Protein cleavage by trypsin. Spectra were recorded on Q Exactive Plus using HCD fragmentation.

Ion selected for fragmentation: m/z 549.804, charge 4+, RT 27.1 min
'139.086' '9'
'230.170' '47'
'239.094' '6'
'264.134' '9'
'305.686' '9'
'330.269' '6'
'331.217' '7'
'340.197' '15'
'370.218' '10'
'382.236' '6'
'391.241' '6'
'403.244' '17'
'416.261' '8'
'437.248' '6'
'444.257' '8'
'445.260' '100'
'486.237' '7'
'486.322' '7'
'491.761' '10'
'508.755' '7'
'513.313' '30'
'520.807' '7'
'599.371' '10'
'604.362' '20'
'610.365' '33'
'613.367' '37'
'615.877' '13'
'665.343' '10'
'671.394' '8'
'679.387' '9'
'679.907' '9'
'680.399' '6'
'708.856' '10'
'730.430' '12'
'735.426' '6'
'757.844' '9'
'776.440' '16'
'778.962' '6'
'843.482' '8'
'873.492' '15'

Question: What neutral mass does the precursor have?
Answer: Multiplying (m/z − 1.00728) by 4 gives a neutral mass of 2195.187 Da.

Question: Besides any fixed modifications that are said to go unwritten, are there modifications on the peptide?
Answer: Yes. To be listed: a TMT 6/10/11-plex tag on the N-terminus, a TMT 6/10/11-plex tag on K7 and phosphorylation on S10.

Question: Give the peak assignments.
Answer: y4 at 416.261, y5 at 513.313, y6 at 610.365, y6²⁺ at 305.686, y9²⁺ at 486.237, b1 at 331.217, b2 at 445.260, b7²⁺ at 613.367, y7-H3PO4 at 679.387, y7-H3PO4²⁺ at 340.197, y8-H3PO4 at 776.440, y9-H3PO4 at 873.492, y9-H3PO4²⁺ at 437.248, y10-H3PO4²⁺ at 615.877, y11-H3PO4²⁺ at 679.907, y12-H3PO4²⁺ at 730.430, y13-H3PO4²⁺ at 778.962, b7-H2O²⁺ at 604.362, internal QK[+229.1629] at 486.322, whole tag at 230.170

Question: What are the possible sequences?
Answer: [+229.1629]-TNPPTQK[+229.1629]PPS[+79.9663]PPLAGR - secure